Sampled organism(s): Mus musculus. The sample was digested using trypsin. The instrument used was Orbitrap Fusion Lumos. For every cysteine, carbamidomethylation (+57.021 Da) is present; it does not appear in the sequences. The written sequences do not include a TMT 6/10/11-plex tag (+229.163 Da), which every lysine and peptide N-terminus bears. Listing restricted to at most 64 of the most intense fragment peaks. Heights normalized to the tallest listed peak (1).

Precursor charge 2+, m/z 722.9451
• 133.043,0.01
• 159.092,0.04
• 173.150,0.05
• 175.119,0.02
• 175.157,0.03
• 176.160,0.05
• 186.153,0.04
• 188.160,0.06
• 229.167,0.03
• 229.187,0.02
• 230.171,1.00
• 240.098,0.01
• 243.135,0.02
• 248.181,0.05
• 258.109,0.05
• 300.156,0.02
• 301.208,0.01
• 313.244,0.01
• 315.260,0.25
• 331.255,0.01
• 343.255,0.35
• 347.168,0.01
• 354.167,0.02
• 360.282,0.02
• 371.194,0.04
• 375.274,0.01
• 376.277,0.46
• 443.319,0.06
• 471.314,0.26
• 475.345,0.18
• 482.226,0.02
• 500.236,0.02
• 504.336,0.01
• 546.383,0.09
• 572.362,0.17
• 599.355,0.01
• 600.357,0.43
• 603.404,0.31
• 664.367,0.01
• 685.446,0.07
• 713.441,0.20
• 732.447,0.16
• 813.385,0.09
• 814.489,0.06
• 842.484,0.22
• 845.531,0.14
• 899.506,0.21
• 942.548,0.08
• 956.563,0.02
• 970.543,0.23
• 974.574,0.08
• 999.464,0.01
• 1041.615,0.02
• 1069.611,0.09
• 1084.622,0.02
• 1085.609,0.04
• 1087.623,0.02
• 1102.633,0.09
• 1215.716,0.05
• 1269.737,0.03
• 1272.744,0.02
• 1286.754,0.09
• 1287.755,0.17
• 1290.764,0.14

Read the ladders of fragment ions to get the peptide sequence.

Precursor neutral mass is 1443.876 Da (m/z 722.9451, charge state 2+).

y series read C-terminus first; origin at water plus a proton (19.018):
y1 376.277: +357.259 = K(+229.16)
y2 475.345: +99.068 = V
y3 546.383: +71.038 = A
y4 603.404: +57.021 = G
y5 732.447: +129.043 = E
y6 845.531: +113.084 = L/I
y7 974.574: +129.043 = E
y8 1102.633: +128.059 = Q
What remains between the final y ion and the whole peptide (MH+)? 342.25 = L/I with the terminal +229.16

b series read N-terminus first; origin at a proton (1.007):
b1 343.255: +342.248 = L/I with the terminal +229.16
b2 471.314: +128.059 = Q
b3 600.357: +129.043 = E
b4 713.441: +113.084 = L/I
b5 842.484: +129.043 = E
b6 899.506: +57.022 = G
b7 970.543: +71.037 = A
b8 1069.611: +99.068 = V
Final b -> MH+ less water: 357.26 = K(+229.16)

Record: peptide LQELEGAVK, matched; mass 1443.870 Da, calculated. Telling L from I takes more than these masses.

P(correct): 99%
Peak labels:
y1	376.28
y2	475.35
y3	546.38
y4	603.40
y5	732.45
y6	845.53
y7	974.57
y8	1102.63
b1	343.26
b2	471.31
b3	600.36
b4	713.44
b5	842.48
b6	899.51
b7	970.54
b8	1069.61
y7-H2O	956.56
y8-H2O	1084.62
y8-NH3	1085.61
a1	315.26
a2	443.32
a3	572.36
a4	685.45
a5	814.49
a7	942.55
a8	1041.62
int. QE-H2O	240.10
int. EL	243.14
int. QE	258.11
int. LEG	300.16
int. QEL	371.19
int. QELE	500.24
intact tag	230.17